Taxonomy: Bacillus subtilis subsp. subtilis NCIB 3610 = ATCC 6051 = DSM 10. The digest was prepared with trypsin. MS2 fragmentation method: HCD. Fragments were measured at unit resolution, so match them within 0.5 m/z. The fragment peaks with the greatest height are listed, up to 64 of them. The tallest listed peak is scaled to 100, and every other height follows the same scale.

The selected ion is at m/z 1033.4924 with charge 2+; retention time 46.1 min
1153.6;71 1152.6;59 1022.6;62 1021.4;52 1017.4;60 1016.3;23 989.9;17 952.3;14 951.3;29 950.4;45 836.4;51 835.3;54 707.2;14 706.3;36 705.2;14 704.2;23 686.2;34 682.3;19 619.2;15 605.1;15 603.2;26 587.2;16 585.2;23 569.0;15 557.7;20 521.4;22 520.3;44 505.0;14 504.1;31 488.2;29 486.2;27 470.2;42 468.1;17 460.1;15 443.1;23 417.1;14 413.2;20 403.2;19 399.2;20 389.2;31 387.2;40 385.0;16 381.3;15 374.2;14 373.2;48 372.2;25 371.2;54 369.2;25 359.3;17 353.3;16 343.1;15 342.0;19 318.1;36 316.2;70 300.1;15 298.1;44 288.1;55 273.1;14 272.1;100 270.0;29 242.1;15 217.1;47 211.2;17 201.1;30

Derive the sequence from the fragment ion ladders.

The precursor at m/z 1033.4924 with charge 2+ has a neutral mass of 2064.970 Da.

y-ion ladder, read starting at the C-terminus, from H2O plus a proton (19.018):
y2 272.1: +253.1 = possibly P + R (order not shown)
y3 373.2: +101.1 = T
y4 520.3: +147.1 = F
y5 619.2: +98.9 = V
y6 706.3: +87.1 = S
y7 835.3: +129.0 = E
y8 950.4: +115.1 = D
y9 1021.4: +71.0 = A
y10 1152.6: +131.2 = M
Between the last y ion and the whole peptide (MH+): 913.4 = a gap, left open

Here is the b series, read from the N-terminus and starting from a proton (1.007):
b2 201.1: +200.1 = possibly A + E, or L/I + S, or T + V (order not shown)
b3 316.2: +115.1 = D
b4 387.2: +71.0 = A
b5 488.2: +101.0 = T
b6 603.2: +115.0 = D
b7 704.2: +101.0 = T

Across the two ladders, b 704.2 to the complement of y 1152.6: 210.2 = possibly L/I + P (order not shown)

From these steps alone: <gap 200.1>DATDT<gap 210.2>MADESVFT<gap 253.1>.

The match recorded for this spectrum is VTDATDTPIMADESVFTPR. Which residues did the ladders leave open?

VT weighs 200.116, for the gap of 200.1.
PI weighs 210.137, for the gap of 210.2.
PR weighs 253.154, for the gap of 253.1.
The whole peptide comes to 2064.967 Da, against 2064.970 measured.

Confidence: 99%
Annotated peaks:
| m/z | ion |
|---|---|
| 201.1 | b2 |
| 272.1 | y2 |
| 288.1 | a3 |
| 298.1 | b3-H2O |
| 316.2 | b3 |
| 359.3 | a4 |
| 369.2 | b4-H2O |
| 373.2 | y3 |
| 374.2 | y3 isotope |
| 387.2 | b4 |
| 470.2 | b5-H2O |
| 488.2 | b5 |
| 520.3 | y4 |
| 585.2 | b6-H2O |
| 603.2 | b6 |
| 619.2 | y5 |
| 686.2 | b7-H2O |
| 704.2 | b7 |
| 706.3 | y6 |
| 707.2 | y6 isotope |
| 835.3 | y7 |
| 950.4 | y8 |
| 951.3 | y8 isotope |
| 1021.4 | y9 |
| 1152.6 | y10 |